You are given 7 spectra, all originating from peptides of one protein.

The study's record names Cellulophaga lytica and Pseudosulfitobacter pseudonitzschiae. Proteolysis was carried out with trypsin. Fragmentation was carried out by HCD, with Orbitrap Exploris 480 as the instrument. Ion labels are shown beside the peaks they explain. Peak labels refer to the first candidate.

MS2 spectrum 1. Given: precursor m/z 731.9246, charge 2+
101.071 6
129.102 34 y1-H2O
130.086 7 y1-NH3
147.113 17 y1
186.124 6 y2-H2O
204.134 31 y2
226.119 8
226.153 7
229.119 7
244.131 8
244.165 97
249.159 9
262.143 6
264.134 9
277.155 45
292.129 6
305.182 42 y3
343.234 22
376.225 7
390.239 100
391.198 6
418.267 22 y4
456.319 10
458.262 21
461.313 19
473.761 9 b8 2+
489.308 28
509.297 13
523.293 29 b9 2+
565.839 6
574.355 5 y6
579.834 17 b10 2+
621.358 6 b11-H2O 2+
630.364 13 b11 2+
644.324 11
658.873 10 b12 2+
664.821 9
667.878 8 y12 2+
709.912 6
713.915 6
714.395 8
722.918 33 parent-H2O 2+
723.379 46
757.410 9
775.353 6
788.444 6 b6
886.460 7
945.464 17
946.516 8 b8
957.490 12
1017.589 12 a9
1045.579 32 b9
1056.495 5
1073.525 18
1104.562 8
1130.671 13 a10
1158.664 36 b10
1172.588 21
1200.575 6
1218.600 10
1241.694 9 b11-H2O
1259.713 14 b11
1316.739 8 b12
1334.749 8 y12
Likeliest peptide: KIRNEFTGVLTGK (confidence 99%)
Likely co-fragmented peptide: DKNFAEIGEPVDK (2+, m/z 731.37): b2 = 244.13 | y4 = 458.26 | y6 = 644.32 | y7 = 757.41 | y9 = 957.49 | y10 = 1104.56 | y11 = 1218.60

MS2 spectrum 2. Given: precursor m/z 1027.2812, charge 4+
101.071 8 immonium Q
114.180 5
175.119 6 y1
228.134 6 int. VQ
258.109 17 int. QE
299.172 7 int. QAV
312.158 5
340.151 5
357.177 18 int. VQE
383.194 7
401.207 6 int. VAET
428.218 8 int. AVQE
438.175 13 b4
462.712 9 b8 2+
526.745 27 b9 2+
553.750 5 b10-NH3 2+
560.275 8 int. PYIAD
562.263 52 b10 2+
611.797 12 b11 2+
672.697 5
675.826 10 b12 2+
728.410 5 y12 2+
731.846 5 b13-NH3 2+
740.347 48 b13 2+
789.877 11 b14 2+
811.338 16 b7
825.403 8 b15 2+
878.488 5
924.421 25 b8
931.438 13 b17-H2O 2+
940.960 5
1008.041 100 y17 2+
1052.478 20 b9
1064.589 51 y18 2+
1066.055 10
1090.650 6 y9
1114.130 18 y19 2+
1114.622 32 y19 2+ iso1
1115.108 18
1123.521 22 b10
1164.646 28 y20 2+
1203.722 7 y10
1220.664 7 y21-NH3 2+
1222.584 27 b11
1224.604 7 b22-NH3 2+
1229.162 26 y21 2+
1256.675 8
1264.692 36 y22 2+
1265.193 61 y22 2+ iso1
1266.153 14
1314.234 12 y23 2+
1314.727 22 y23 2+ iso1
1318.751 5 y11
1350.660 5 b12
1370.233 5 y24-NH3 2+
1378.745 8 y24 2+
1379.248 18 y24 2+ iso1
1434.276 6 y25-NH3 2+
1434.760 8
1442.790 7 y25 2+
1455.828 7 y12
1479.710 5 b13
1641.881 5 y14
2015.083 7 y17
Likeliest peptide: NGHEPEFIQAVQEVAETVIPYIADHDIYNGKNILLR (confidence 99%)

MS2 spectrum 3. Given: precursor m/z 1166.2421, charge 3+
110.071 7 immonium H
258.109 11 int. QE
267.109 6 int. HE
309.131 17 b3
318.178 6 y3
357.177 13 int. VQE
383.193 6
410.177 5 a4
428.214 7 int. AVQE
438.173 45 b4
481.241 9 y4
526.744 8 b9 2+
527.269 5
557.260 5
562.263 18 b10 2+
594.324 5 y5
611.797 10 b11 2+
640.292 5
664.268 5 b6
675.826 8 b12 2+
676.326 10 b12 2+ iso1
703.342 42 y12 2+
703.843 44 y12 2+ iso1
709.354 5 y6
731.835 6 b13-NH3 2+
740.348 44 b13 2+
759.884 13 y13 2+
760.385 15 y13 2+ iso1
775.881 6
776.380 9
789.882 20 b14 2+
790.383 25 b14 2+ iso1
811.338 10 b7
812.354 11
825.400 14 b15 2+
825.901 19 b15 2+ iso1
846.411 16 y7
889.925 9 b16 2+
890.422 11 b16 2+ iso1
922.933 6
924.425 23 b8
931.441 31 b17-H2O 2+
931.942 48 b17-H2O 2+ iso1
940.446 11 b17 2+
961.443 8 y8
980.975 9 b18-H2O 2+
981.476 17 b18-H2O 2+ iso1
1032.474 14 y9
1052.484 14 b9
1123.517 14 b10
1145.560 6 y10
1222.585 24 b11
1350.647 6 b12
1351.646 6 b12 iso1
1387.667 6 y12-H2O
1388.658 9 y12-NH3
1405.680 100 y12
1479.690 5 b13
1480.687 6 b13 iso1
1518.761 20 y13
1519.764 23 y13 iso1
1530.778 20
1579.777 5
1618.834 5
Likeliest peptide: NGHEPEFIQAVQEVAETVIPYIADHDIYNGK (confidence 99%)

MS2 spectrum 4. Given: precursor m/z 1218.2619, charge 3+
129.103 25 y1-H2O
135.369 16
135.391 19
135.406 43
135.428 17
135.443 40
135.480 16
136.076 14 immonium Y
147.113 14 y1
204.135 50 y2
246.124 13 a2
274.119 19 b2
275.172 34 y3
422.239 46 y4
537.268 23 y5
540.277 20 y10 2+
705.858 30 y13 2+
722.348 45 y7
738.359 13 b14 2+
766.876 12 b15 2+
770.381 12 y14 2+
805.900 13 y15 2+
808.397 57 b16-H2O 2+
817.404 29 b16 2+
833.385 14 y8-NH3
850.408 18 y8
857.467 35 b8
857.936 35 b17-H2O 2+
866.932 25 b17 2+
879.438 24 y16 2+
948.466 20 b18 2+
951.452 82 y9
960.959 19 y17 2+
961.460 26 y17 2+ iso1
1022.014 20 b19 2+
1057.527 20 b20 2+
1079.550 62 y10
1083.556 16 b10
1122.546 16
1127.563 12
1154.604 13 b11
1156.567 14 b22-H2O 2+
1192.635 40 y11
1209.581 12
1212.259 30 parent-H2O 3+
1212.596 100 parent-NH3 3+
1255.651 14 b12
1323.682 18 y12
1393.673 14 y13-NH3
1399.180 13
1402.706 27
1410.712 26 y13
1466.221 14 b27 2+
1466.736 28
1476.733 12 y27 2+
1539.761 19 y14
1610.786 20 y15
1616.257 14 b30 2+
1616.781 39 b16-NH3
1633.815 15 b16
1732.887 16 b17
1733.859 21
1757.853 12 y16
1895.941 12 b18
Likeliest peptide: SWGGSLIRPEATGYGTVYFAESMLKTQGQDFAGK (confidence 99%)

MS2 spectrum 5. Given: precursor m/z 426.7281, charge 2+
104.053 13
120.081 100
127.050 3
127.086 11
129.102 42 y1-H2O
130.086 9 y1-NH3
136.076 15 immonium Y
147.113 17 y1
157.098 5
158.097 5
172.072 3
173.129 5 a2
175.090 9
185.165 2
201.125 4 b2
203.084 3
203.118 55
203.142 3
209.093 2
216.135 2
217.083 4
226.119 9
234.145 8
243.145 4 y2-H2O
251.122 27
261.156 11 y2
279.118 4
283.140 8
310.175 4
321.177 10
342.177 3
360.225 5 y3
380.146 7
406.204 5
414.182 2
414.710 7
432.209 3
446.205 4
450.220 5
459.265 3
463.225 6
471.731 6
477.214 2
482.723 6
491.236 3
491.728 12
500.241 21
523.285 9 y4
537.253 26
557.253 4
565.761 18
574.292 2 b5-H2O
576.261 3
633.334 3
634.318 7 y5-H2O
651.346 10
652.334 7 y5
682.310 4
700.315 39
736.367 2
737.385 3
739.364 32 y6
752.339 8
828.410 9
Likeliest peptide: ISEYVNK (confidence 99%)
Likely co-fragmented peptide: FMGNKYSESSK (3+, m/z 426.53): y2 = 234.15 | b2 = 279.12 | y3 = 321.18 | y4 = 450.22 | y5 = 537.25 | y6 = 700.32 | y7 = 828.41

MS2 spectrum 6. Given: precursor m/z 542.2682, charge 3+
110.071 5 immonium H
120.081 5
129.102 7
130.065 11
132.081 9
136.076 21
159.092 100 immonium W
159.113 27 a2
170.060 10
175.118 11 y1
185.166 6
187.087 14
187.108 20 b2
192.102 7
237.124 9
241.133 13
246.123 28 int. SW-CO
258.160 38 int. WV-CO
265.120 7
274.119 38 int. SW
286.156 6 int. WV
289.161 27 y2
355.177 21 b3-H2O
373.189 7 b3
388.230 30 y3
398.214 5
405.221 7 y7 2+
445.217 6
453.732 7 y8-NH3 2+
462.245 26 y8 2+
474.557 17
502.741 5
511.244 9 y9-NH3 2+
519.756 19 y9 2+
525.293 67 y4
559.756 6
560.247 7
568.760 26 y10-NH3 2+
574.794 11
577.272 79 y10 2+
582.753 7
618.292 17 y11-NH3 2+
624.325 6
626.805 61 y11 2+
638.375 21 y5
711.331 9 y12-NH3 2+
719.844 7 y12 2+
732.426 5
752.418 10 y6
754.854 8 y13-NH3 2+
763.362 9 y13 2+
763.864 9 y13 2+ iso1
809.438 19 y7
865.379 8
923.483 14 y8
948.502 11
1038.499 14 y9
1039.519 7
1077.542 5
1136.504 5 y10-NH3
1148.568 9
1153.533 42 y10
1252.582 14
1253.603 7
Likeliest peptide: VSWVDDNGNIHVNR (confidence 99%)

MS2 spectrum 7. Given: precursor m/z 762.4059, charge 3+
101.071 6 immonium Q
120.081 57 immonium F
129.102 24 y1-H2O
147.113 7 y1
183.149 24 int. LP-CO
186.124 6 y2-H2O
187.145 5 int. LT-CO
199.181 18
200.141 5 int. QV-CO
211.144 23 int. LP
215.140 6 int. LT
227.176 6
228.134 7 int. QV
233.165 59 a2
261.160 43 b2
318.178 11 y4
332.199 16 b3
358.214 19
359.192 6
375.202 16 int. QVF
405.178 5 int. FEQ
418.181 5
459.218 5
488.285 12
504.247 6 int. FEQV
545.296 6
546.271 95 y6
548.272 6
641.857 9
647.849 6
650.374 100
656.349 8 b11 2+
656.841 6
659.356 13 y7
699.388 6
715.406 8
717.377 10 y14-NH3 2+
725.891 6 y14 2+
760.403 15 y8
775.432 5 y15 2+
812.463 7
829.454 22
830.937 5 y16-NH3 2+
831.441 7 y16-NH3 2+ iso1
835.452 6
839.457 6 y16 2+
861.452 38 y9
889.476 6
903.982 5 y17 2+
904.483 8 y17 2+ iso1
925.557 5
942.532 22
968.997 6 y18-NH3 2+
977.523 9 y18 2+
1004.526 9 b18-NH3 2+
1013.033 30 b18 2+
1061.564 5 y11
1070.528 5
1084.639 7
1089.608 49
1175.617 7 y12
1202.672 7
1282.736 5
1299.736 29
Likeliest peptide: FLAFEQVFKNSLTTLPMGGGK (confidence 99%)

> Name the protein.
Glutamate dehydrogenase (Celly_1066, F0REU0, Cellulophaga lytica).

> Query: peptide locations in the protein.
NGHEPEFIQAVQEVAETVIPYIADHDIYNGK (16-46), NGHEPEFIQAVQEVAETVIPYIADHDIYNGKNILLR (16-51), VSWVDDNGNIHVNR (63-76), FLAFEQVFKNSLTTLPMGGGK (106-126), KIRNEFTGVLTGK (183-195), SWGGSLIRPEATGYGTVYFAESMLKTQGQDFAGK (198-231), ISEYVNK (291-297).

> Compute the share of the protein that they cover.
Of the 447 residues in the protein, the peptides cover 125, or 28%.